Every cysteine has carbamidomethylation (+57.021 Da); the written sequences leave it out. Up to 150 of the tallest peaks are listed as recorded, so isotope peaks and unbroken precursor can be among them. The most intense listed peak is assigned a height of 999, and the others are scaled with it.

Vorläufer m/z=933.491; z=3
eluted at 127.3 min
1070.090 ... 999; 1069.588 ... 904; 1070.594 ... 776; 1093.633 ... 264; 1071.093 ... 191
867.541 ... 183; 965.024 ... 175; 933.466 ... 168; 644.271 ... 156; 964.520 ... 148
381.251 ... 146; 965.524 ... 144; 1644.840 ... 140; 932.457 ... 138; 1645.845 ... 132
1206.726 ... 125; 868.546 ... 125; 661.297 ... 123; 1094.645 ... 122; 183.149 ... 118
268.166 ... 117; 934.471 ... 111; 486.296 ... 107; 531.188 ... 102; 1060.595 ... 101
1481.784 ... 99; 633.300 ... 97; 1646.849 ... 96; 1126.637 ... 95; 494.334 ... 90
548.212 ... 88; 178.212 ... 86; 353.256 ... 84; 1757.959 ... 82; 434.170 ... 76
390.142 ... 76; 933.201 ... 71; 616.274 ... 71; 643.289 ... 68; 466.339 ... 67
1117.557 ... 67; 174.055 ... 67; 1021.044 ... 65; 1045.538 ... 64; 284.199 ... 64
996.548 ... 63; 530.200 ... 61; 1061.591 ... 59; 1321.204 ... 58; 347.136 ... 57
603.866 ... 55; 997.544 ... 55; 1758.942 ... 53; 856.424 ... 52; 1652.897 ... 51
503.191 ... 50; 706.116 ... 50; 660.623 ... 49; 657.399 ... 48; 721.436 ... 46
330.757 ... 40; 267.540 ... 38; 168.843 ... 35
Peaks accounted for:
486.30	y4
867.54	y7
1093.63	y9
1206.73	y10
603.87	y10^2+
1481.78	y12
1644.84	y13
1757.96	y14
964.52	y16^2+
1069.59	y18^2+
434.17	b4
548.21	b5
661.30	b6
1060.60	y18-H2O^2+
530.20	b5-H2O
531.19	b5-NH3
643.29	b6-H2O
644.27	b6-NH3
633.30	a6
268.17	PIG internal
284.20	IGL internal
347.14	AGW(diox) internal
381.25	IPIG internal
390.14	GW(diox)N internal
494.33	PIGLL internal
657.40	PIGLLY internal
721.44	PRKPLE internal
868.55	y7 iso1
965.02	y16^2+ iso1
965.52	y16^2+ iso2
1070.09	y18^2+ iso1
1070.59	y18^2+ iso2
1071.09	y18^2+ iso3
1094.65	y9 iso1
1645.85	y13 iso1
1646.85	y13 iso2
ID: SAGW(diox)NIPIGLLYCDLPEPRKPLEK
Reliability: 85%
Alternatives: nothing close
Modifications: dioxidation on W4; Calculated monoisotopic mass: 2797.4473 Da; Matched intensity: 77%; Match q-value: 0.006; Neutral mass: 2797.451 Da; Stretches of unproven order: S1-W4, P7-I8, G9-L10, C13-D14, P16-E17, P18-K20, P21-K24

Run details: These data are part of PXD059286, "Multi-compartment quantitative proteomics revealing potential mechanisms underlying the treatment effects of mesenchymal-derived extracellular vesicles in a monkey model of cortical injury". The sample derives from Macaca mulatta. Digested with trypsin. Acquired on Orbitrap Fusion Lumos with HCD.